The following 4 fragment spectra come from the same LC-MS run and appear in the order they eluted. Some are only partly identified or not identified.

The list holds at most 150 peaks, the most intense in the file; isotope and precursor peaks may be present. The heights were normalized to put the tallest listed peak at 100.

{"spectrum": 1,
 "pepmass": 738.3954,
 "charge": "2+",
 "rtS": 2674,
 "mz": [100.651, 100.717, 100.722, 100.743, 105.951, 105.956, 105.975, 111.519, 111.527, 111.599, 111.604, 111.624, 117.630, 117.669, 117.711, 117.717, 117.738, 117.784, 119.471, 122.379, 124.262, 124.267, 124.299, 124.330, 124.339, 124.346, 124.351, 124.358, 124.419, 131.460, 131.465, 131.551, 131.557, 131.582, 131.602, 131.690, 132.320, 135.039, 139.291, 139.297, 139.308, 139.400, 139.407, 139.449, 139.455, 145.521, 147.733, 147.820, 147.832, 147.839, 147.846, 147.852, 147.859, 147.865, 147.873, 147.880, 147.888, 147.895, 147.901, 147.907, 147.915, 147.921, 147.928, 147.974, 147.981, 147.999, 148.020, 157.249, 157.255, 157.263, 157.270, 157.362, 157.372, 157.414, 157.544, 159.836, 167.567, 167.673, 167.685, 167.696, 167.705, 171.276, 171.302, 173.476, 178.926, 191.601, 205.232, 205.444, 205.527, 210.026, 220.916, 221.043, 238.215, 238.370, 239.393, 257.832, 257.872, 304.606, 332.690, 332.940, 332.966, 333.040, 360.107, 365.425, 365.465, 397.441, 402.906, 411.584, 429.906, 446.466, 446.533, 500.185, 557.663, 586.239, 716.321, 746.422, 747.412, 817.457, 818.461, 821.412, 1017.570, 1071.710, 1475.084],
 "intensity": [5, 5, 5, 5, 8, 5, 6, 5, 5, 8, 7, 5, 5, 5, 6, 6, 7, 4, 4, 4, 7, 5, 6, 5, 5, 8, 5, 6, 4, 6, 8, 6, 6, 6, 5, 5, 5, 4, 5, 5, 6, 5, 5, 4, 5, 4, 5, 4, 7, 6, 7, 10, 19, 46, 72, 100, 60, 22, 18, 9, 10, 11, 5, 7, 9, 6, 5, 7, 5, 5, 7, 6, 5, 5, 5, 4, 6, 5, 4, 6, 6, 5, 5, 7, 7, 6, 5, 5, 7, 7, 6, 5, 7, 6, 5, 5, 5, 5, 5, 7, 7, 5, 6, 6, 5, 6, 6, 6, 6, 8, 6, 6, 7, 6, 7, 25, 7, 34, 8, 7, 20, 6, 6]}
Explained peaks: y8 746.422; y9 817.457; y11 1017.570; y9 iso1 818.461
Ranking: {"ASGGSVTVAGSIAGVSR": "toss-up"}

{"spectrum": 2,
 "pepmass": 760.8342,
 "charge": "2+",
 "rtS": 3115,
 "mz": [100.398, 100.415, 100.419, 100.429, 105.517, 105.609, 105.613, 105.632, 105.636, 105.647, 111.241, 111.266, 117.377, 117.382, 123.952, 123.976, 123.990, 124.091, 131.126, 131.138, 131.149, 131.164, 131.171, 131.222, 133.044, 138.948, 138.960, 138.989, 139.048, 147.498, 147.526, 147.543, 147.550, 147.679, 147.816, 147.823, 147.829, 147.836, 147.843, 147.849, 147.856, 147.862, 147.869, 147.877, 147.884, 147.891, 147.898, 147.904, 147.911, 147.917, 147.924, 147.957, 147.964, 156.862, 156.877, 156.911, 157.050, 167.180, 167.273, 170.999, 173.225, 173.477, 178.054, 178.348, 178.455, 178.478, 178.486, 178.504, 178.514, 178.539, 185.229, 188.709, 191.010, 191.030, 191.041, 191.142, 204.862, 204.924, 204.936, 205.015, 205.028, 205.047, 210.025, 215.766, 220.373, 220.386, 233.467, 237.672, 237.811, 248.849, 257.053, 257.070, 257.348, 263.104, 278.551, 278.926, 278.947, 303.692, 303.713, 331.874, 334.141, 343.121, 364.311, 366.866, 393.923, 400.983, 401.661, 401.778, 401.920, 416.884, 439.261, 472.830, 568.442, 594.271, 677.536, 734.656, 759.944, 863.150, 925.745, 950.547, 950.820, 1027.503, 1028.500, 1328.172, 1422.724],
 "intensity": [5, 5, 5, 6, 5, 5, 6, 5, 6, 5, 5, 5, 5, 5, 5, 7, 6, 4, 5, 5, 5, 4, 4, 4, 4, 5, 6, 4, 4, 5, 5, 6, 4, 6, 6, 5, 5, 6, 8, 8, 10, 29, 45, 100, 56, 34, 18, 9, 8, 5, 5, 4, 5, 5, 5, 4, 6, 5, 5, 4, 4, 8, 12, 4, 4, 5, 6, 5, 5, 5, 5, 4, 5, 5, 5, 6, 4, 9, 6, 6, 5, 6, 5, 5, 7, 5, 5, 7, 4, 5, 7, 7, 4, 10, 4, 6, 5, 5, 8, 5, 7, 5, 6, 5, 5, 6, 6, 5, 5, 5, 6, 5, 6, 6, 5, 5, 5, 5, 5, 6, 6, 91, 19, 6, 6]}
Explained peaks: -
Ranking: unknown

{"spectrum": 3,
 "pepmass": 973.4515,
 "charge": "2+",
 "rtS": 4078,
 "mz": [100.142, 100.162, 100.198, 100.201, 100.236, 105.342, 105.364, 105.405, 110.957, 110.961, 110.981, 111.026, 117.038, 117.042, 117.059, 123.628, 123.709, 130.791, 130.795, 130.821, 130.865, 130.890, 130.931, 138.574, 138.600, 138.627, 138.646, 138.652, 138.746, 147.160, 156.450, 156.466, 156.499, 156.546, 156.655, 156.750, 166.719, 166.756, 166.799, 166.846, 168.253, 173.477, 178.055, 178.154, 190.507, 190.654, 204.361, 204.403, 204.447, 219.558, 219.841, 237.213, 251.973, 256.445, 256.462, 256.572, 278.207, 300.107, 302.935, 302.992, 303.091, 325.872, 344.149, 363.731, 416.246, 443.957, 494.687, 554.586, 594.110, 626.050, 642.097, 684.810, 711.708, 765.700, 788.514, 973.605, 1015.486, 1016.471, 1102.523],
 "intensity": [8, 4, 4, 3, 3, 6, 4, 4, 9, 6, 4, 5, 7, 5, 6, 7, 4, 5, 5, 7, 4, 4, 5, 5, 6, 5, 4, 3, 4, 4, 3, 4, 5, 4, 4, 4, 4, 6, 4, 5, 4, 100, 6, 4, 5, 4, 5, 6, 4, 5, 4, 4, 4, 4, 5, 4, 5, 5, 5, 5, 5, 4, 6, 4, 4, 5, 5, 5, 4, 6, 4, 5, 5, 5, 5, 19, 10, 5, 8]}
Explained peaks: y8 1015.486; y9 1102.523
Ranking: {"LAEC[Carbamidomethyl]LEQSPELDAEWR": "toss-up"}

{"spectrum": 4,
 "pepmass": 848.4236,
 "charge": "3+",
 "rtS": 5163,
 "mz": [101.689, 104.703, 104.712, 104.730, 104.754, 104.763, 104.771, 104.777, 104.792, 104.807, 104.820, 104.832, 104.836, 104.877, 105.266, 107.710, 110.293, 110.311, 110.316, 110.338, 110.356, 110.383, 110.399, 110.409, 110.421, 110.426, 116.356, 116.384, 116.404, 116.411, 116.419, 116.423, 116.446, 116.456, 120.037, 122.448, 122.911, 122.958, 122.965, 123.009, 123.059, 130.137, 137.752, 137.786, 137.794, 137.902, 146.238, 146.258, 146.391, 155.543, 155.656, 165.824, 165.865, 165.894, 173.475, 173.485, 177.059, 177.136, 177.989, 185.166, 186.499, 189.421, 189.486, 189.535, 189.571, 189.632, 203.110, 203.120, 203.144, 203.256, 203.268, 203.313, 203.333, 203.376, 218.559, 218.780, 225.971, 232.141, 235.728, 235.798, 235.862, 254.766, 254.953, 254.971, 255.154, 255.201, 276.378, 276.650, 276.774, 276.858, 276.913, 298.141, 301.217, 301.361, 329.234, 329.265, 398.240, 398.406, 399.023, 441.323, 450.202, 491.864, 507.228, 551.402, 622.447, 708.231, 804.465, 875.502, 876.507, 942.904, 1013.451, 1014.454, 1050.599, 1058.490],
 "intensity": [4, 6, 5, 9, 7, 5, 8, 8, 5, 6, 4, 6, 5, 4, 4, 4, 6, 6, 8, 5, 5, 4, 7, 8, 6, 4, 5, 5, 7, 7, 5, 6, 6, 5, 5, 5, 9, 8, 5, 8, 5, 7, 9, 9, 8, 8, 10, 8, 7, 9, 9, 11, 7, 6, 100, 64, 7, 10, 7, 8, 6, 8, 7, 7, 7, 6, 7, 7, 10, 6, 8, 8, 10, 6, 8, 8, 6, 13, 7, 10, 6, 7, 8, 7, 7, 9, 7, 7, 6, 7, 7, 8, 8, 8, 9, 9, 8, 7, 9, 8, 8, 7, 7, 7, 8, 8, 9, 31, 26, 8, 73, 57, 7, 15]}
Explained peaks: y2 232.141; y8 1013.451; y8++ 507.228; b9 804.465; b10 875.502; b10 iso1 876.507; y8 iso1 1014.454
Ranking: {"APSAPPALVAPAESTAVPYGWYDGR": "toss-up"}

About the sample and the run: The sample was taken from Nitratidesulfovibrio vulgaris str. Hildenborough. Cell pellets freeze-thaw lysed, deoxycholate, DTT/IAA, in-solution trypsin digestion, BSA spike, C18 ziptip desalting; nanoLC C18 120-min gradient, Orbitrap Fusion positive mode, CID MS2 in ion trap, label-free. Recorded for this sample: strain: Hildenborough DSM 644; material: whole cell pellet; treatment: no sulfamethoxazole; dose: 0 µM; medium: hydrogen, acetate, sulfate; time: day 31, late stationary phase; extract: tryptic digest of crude extract. The protease here was trypsin. Peptides were fragmented with HCD and the spectra were recorded on Orbitrap Fusion.